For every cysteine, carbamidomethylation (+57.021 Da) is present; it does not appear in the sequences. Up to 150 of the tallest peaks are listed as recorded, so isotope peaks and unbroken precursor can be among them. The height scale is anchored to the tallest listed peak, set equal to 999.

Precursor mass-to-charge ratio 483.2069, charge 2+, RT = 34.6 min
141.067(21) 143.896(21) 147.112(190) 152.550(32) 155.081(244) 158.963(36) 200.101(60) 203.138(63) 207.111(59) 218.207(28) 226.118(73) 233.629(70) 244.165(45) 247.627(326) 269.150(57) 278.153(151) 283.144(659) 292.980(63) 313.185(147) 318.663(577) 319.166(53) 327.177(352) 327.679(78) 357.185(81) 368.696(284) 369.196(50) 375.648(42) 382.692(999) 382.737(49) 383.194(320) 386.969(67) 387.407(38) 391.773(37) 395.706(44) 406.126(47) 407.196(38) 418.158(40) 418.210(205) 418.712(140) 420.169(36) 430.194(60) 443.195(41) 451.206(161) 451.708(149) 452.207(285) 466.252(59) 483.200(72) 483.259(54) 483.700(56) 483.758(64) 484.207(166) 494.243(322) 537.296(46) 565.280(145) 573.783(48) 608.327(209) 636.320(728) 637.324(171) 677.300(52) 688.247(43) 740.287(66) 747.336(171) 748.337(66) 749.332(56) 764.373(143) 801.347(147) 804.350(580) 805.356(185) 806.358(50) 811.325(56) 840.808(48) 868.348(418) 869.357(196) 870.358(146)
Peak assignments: 147.112 [y1] | 278.153 [y2] | 407.196 [y3] | 740.287 [y6] | 811.325 [y7] | 868.348 [y8] | 155.081 [b2] | 226.118 [b3] | 283.144 [b4] | 688.247 [b7] | 804.350 [y8-CH4SO] | 451.206 [parent-CH4SO++] | 406.126 [int(M(ox)EE)] | 451.708 [parent-CH4SO++ isotope] | 805.356 [y8-CH4SO isotope] | 806.358 [y8-CH4SO 2nd isotope] | 869.357 [y8 isotope] | 870.358 [y8 2nd isotope]
Hits:
1) PGAGM(ox)EEMK [0.99]
Chemical formula: C38H64N10O15S2 | Precursor error: -0.2 ppm | Intensity explained: 31% | Backbone bonds with an ion: 7 of 8 | Source protein: Probable cytosol aminopeptidase (pepA, Q6MH10) | Protein positions: 278-286 | Precursor neutral mass: 964.399 Da | Residues whose order the peaks leave open: M5-E6

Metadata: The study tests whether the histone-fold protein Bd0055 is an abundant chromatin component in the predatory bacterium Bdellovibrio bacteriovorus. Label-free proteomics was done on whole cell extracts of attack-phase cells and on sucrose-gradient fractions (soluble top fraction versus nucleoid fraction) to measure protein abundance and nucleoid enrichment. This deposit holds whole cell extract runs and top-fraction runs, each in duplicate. Sample conditions: organism: Bdellovibrio bacteriovorus; material: cells; extract: whole cell extract; method: Q Exactive, HCD, 120 min gradient. Proteins were subjected to digestion with trypsin. The spectra were recorded with HCD fragmentation.